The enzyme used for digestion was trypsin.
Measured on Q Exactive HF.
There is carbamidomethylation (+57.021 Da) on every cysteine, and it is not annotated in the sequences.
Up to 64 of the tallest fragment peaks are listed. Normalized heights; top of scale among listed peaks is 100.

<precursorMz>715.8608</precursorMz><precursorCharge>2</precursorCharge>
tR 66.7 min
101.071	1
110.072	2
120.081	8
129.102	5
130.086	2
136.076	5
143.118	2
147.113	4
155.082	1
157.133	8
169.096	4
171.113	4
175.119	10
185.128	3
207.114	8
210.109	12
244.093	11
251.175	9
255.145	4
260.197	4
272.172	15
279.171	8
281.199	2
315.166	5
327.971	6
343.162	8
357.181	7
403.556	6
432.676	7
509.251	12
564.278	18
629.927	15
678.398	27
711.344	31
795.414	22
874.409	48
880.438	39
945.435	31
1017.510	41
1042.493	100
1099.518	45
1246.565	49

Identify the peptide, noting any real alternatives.
1. AIFGPAYFYEPR, 0.99

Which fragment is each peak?
* 1042.493 = y8
* 874.409 = y6
* 1099.518 = y9
* 711.344 = y5
* 564.278 = y4
* 272.172 = y2
* 175.119 = y1
* 120.081 = imm. F
* 157.133 = a2
* 136.076 = imm. Y
* 255.145 = y2-NH3
* 169.096 = internal PA
* 185.128 = b2
* 155.082 = internal GP